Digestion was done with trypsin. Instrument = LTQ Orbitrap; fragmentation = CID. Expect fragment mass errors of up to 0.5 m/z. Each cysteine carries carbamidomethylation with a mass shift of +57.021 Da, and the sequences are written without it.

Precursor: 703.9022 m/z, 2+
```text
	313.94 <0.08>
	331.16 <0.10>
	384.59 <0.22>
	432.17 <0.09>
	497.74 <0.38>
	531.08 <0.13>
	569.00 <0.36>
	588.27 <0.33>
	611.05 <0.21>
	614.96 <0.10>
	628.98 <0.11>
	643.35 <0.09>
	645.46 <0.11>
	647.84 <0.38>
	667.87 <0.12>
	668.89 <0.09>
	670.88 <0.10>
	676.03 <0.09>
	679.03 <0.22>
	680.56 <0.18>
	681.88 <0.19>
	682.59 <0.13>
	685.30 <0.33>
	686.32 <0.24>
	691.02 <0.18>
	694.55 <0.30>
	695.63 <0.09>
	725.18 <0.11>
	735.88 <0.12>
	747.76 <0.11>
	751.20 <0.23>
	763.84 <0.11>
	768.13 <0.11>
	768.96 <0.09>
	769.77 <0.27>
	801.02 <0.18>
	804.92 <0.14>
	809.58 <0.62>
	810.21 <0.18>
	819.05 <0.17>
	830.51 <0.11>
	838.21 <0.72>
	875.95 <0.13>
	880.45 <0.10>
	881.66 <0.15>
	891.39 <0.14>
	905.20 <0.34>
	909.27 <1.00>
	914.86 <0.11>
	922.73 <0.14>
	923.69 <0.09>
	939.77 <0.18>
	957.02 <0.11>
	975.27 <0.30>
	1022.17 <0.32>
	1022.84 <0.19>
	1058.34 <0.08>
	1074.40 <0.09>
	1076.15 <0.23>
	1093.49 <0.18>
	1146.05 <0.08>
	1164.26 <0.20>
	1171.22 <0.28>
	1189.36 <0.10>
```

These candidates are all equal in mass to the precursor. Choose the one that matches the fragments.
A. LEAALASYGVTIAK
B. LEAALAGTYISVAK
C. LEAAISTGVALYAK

Answer: A
Matched ions (b and y): 18 for A, 10 for B and 8 for C.

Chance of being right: 0.99
Fragment ions: 313.94 = b3+ | 331.16 = y3+ | 432.17 = y4+ | 531.08 = y5+ | 569.00 = b6+ | 588.27 = y6+ | 694.55 = parent-H2O++ | 751.20 = y7+ | 819.05 = b8+ | 838.21 = y8+ | 909.27 = y9+ | 975.27 = b10+ | 1022.17 = y10+ | 1058.34 = b11-H2O+ | 1093.49 = y11+ | 1164.26 = y12+ | 1189.36 = b12+